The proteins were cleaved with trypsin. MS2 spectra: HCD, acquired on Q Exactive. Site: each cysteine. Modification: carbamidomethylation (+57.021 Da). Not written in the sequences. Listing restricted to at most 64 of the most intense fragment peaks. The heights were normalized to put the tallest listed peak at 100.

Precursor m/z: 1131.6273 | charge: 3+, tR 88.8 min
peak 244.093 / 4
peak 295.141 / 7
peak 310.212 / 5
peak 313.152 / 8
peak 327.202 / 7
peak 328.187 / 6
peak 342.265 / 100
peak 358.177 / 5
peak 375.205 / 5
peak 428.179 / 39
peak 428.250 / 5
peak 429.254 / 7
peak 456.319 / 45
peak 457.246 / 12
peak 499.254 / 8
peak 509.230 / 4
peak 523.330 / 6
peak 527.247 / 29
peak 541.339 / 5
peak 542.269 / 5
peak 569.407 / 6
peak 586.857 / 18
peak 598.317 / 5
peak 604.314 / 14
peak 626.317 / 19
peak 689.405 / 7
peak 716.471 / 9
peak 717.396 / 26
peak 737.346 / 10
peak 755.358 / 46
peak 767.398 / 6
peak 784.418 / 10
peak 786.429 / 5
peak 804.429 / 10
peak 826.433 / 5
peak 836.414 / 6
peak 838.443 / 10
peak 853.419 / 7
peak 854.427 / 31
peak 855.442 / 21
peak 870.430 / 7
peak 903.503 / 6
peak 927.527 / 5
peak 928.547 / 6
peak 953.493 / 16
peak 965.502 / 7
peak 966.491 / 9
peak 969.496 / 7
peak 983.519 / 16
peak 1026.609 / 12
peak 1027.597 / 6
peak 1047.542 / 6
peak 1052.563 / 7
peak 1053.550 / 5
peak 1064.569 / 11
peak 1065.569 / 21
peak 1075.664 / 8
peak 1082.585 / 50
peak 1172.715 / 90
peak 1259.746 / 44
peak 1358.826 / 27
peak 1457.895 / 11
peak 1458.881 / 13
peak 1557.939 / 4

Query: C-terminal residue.
K (lysine).

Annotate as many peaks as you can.
  456.32 y4
  569.41 y5 +L
  716.47 y6 +F
  1075.66 y9 +PYV
  1172.72 y10 +P
  586.86 y10++
  1259.75 y11 +S
  1358.83 y12 +V
  1457.90 y13 +V
  327.20 b3 +IVN
  428.25 b4 +T
  541.34 b5 +L
  784.42 b7 +NE
  855.44 b8 +A
  983.52 b9 +Q
  1082.59 b10 +V
  523.33 b5-H2O
  767.40 b7-NH3
  838.44 b8-NH3
  965.50 b9-H2O
  966.49 b9-NH3
  1064.57 b10-H2O
  1065.57 b10-NH3
  244.09 internal NE
  295.14 internal PSQ-H2O
  310.21 internal PLV
  313.15 internal PSQ
  328.19 internal VVE
  358.18 internal PPY
  428.18 internal PSQD
  457.25 internal PPYV
  527.25 internal PSQDV
  604.31 internal PPYVF
  626.32 internal PSQDVV
  717.40 internal PPYVFL

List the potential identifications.
IVNTLNEAQVPSQDVVEVVVSPPYVFLPLVK (0.99)

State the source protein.
Triosephosphate isomerase, cytosolic (CTIMC, P48491, Arabidopsis thaliana), residues 23 to 53.